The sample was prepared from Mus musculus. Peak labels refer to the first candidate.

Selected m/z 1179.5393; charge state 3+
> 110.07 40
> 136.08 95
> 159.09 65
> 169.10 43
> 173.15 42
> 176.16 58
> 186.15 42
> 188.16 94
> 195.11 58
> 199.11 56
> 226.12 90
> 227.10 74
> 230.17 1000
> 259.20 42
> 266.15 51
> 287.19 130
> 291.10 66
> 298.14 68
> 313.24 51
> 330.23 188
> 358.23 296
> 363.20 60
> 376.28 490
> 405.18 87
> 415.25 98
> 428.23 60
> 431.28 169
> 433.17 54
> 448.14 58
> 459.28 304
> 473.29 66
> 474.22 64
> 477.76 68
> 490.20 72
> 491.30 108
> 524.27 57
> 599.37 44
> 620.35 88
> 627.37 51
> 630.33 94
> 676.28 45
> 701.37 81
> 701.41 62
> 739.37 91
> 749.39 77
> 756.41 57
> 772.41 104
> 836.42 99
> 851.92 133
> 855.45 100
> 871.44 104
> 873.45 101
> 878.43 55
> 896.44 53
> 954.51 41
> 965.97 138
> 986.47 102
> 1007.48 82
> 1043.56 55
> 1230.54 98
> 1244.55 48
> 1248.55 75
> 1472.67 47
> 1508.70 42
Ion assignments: 376.28 [y1 +K[TMT6plex]], 491.30 [y2 +D], 620.35 [y3 +E], 749.39 [y4 +E], 878.43 [y5 +E], 1007.48 [y6 +E], 287.19 [b1 +[TMT6plex]-G], 358.23 [b2 +A], 459.28 [b3 +T], 627.37 [b5 +PA], 756.41 [b6 +E], 871.44 [b7 +D], 986.47 [b8 +D], 1230.54 [b10 +ED], 851.92 [b12²⁺ +K[TMT6plex]D], 965.97 [b14²⁺ +ID], 473.29 [y2-H2O], 1248.55 [y9-H3PO4], 1508.70 [y11-H3PO4], 259.20 [a1], 330.23 [a2], 431.28 [a3], 599.37 [a5], 169.10 [internal-PA], 199.11 [internal-TP], 298.14 [internal-PAE], 701.41 [internal-DK[TMT6plex]DI], 230.17 [whole tag]
Proposed sequence: [TMT6plex]-GATPAEDDEDK[TMT6plex]DIDLFGS[Phospho]DEEEEDK[TMT6plex], 0.99
Modified residues: a TMT 6/10/11-plex tag on the N-terminus, a TMT 6/10/11-plex tag on K11, phosphorylation on S18 and a TMT 6/10/11-plex tag on K25; Chemical formula: C137[13C]12H230N30[15N]3O63P; Precursor mass error: +2.9 ppm; Matched intensity: 63%; Cleavages seen: 16 of 24; Taxon: Mus musculus; Neutral mass: 3535.596 Da; Order taken from the database: P4-A5, E9-D10, K11-D12, I13-D14, L15-D19